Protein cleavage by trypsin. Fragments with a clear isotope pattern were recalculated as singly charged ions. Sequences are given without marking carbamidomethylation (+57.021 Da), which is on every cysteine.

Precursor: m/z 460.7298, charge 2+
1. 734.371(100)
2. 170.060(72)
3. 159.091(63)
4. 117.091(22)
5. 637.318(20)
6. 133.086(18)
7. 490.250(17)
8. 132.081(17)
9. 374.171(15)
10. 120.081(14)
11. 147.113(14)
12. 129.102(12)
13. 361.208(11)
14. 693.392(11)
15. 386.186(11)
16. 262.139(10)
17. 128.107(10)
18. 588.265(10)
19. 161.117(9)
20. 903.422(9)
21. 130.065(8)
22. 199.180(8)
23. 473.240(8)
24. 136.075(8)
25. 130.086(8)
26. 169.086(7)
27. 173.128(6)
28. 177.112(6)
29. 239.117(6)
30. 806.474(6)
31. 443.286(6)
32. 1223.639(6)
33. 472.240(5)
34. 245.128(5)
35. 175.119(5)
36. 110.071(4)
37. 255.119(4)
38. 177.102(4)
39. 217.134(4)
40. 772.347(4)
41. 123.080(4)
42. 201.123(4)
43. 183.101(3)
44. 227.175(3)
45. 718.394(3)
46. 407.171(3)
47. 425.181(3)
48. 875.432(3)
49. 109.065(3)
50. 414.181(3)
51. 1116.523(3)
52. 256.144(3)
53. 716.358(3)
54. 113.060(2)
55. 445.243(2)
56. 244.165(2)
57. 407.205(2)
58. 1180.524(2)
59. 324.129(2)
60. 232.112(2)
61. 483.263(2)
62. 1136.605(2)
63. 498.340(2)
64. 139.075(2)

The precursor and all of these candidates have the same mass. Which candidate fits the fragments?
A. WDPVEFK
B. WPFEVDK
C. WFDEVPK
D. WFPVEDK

B
Matched ions (b and y): 2 for A, 6 for B, 3 for C and 4 for D.

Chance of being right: 0.99
Peak labels:
120.081,imm F
129.102,y1-H2O
130.086,y1-NH3
147.113,y1
159.091,imm W
217.134,PF-CO internal
245.128,PF internal
256.144,a2
262.139,y2
361.208,y3
374.171,PFE internal
472.240,y4-H2O
473.240,PFEV internal
490.250,y4
588.265,PFEVD internal
637.318,y5
716.358,y6-H2O
734.371,y6